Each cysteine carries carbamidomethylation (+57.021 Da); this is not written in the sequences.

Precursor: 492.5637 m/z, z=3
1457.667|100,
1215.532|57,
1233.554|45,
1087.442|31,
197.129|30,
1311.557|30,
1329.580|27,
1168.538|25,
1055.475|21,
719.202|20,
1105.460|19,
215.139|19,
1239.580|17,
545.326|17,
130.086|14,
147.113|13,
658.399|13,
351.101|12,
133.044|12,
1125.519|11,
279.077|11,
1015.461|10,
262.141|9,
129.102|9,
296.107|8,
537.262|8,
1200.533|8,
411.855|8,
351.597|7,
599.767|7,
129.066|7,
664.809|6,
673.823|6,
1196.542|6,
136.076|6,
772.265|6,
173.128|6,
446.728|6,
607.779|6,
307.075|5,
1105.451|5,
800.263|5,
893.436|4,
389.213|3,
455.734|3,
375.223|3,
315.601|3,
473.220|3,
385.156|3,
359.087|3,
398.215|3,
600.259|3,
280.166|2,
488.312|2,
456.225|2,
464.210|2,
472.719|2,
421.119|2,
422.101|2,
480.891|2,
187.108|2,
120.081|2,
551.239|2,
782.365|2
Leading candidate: EICYDVLGLLDK and a calcium ion in place of two protons (+37.947 Da), position not fixed by the fragments (highly likely)
Ions assigned:
- 1215.532: y10-H2O
- 1233.554: y10
- 1311.557: b11-H2O
- 1329.580: b11
- 719.202: b5
- 215.139: a2
- 545.326: y5
- 130.086: y1-NH3
- 147.113: y1
- 133.044: C(cam) immonium
- 262.141: y2
- 129.102: y1-H2O
- 537.262: y9++
- 411.855: y10+++
- 664.809: y11-H2O++
- 673.823: y11++
- 1196.542: b10-H2O
- 136.076: Y immonium
- 446.728: y8-H2O++
- 800.263: b6-H2O
- 893.436: y8-NH3
- 455.734: y8++
- 375.223: y3
- 385.156: b3-H2O
- 488.312: y4

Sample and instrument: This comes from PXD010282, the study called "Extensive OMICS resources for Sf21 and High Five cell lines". Species listed for the study: Spodoptera frugiperda and Trichoplusia ni. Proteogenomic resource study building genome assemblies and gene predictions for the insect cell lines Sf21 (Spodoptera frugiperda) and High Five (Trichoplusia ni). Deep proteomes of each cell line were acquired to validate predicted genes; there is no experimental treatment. Recorded for this sample: strain: High Five; material: cells; extract: tryptic peptides, high pH reversed-phase prefractionated; method: MaxQuant Andromeda peak list, HCD FTMS. Digested with trypsin. The software merged each recognised isotope cluster into one peak at charge 1.